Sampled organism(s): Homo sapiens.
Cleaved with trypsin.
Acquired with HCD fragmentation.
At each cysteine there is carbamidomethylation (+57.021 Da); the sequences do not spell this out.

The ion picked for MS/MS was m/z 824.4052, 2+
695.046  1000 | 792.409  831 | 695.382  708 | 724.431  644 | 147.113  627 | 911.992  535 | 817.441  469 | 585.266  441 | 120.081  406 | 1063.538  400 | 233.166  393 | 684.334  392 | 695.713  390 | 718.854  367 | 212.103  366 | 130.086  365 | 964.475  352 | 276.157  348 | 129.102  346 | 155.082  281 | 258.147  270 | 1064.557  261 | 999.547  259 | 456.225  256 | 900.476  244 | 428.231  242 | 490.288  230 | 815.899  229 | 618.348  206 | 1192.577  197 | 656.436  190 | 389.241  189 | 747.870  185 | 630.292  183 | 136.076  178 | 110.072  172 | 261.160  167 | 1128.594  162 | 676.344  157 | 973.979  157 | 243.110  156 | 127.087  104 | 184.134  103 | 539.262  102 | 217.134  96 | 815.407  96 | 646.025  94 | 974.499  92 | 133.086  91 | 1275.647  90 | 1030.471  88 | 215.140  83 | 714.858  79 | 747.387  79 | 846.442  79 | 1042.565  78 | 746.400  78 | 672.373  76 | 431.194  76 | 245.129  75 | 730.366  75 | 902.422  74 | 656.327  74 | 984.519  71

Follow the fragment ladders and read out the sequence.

Precursor m/z 824.4052, charge 2+, neutral mass 1646.796 Da.

y series, reading in from the C-terminus, initial value water plus a proton (19.018):
y1 147.113: +128.095 = K
y2 276.157: +129.044 = E
y3 389.241: +113.084 = L/I
y4 490.288: +101.047 = T
y5 618.348: +128.060 = Q
y6 746.400: +128.052 = Q
y7 817.441: +71.041 = A
y8 964.475: +147.034 = M(+15.99)
y9 1063.538: +99.063 = V
y10 1192.577: +129.039 = E
Between the last y ion and the whole peptide (MH+): 455.23 = a gap (residues unknown)

Reading the b ions from the N-terminus, with a proton (1.007) as the start:
b2 155.082: +154.075 = a gap consistent with G + P
b3 212.103: +57.021 = G
b5 456.225: +244.122 = a gap consistent with F + P, or L/I + M
b6 585.266: +129.041 = E
b7 684.334: +99.068 = V
b9 902.422: +218.088 = a gap consistent with A + F, or A + M(+15.99), or M + S
b10 1030.471: +128.049 = Q

What the steps support is [154.075]G[244.122]EVM[Oxidation]AQQTLEK; they leave the rest open. I and L are not distinguished.

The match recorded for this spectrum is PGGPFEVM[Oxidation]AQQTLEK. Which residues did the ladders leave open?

Gap 154.075 -> PG (154.074)
Gap 244.122 -> PF (244.121)
Peptide mass: 1646.797 Da (calculated).

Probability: 99%
Peak labels:
147.113,y1
276.157,y2
389.241,y3
490.288,y4
618.348,y5
746.400,y6
817.441,y7
964.475,y8
1063.538,y9
1192.577,y10
718.854,y12 2+
155.082,b2
212.103,b3
456.225,b5
585.266,b6
684.334,b7
902.422,b9
1030.471,b10
129.102,y1-H2O
130.086,y1-NH3
258.147,y2-H2O
900.476,y8-CH4SO
999.547,y9-CH4SO
1128.594,y10-CH4SO
127.087,a2
428.231,a5
792.409,precursor-CH4SO 2+
815.407,precursor-H2O 2+
815.899,precursor-NH3 2+
215.140,internal TL
217.134,internal PF-CO
245.129,internal PF
431.194,internal GPFE
120.081,imm F